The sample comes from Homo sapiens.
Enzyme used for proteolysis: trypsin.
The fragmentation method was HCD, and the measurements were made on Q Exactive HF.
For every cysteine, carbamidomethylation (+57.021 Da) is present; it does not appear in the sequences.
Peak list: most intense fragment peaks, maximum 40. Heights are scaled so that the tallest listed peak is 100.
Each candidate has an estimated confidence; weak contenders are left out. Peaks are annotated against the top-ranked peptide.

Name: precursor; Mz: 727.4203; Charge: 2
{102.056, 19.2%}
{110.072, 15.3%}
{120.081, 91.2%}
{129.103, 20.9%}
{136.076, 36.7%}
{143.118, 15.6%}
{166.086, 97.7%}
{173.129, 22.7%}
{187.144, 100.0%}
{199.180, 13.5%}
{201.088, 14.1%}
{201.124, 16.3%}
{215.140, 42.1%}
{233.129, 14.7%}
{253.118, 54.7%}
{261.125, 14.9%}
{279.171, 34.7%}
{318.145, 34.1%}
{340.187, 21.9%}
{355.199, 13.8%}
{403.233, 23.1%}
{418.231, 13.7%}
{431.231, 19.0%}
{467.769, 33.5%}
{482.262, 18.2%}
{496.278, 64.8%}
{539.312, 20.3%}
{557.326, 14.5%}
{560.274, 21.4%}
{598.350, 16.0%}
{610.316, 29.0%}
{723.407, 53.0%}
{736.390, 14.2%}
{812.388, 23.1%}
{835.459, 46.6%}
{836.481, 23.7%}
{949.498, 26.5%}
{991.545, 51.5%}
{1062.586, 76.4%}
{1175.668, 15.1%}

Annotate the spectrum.
102.056: E immonium | 120.081: F immonium | 166.086: y1 | 279.171: y2 | 340.187: b3 | 482.262: internal-PADVV | 736.390: b7 | 835.459: b8 | 991.545: b10 | 1062.586: b11 | 1175.668: b12

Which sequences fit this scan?
IPEIPADVVGALLF [0.99]

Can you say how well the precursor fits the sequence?
By calculation the m/z is 727.4187, which means an error of +2.2 ppm.

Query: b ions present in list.
b3, b7, b8, b10, b11 and b12.

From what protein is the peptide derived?
WASH complex subunit 5 (WASHC5, Q12768), residues 1115 to 1128.